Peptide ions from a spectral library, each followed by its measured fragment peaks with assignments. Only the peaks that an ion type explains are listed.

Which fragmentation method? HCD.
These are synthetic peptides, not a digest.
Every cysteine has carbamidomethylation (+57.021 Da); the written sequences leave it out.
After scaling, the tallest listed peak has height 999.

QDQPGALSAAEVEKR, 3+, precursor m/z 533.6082
129.066: I = 47 internal GA
155.081: I = 100 internal PG
159.076: I = 41 internal SA
175.119: I = 131 y1
183.113: I = 45 internal LS-H2O
201.123: I = 34 internal LS
216.098: I = 42 a2
226.082: I = 89 b2-H2O
226.119: I = 252 internal QP
227.066: I = 213 b2-NH3
244.093: I = 275 b2
266.165: I = 37 y4²⁺
303.214: I = 253 y2
321.681: I = 52 y5-H2O²⁺
330.688: I = 36 y5²⁺
339.202: I = 107 internal PGAL
354.139: I = 112 b3-H2O
355.124: I = 190 b3-NH3
372.150: I = 128 b3
401.724: I = 116 y7²⁺
409.894: I = 244 y12³⁺
426.238: I = 47 internal PGALS
432.256: I = 136 y3
445.240: I = 257 y8²⁺
501.782: I = 181 y9²⁺
508.213: I = 54 b5-H2O
509.200: I = 47 b5-NH3
527.606: I = 199 precursor-H2O³⁺
531.325: I = 249 y4
537.302: I = 90 y10²⁺
565.812: I = 242 y11²⁺
579.252: I = 222 b6-H2O
597.262: I = 89 b6
605.333: I = 54 y12-H2O²⁺
614.338: I = 999 y12²⁺
660.367: I = 330 y5
669.362: I = 141 y13-H2O²⁺
669.858: I = 191 y13-NH3²⁺
692.336: I = 78 b7-H2O
731.404: I = 459 y6
779.364: I = 57 b8-H2O
802.441: I = 323 y7
850.405: I = 37 b9-H2O
889.473: I = 562 y8
1002.556: I = 102 y9
1130.616: I = 65 y11
How sure: 0.99